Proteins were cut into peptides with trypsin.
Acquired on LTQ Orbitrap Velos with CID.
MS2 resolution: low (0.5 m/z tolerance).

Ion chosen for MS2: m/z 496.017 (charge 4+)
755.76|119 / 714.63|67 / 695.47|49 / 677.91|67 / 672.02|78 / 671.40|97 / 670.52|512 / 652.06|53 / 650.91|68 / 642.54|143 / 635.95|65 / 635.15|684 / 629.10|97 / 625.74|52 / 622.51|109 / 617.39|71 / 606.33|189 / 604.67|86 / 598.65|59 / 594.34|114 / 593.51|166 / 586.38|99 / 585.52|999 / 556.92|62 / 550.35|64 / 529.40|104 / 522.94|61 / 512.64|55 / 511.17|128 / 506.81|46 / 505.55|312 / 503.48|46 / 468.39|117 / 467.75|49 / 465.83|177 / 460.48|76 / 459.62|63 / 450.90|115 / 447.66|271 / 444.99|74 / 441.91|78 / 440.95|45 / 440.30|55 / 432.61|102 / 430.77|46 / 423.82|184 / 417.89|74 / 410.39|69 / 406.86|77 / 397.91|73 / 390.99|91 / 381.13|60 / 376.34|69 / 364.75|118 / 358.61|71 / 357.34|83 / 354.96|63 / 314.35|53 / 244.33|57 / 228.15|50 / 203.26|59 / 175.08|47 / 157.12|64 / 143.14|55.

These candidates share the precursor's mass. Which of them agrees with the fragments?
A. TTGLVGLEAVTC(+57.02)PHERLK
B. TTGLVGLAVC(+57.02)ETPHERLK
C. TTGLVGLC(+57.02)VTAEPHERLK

B
Matched b and y ions by option: 9 for A, 15 for B and 9 for C.

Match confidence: 99%
Peak annotations: y8++ at 505.55 | y9++ at 585.52 | y10++ at 635.15 | y10+++ at 423.82 | y11++ at 670.52 | y13++ at 755.76 | b6 at 529.40 | b7 at 642.54 | b8++ at 357.34 | b6-H2O at 511.17 | a2 at 175.08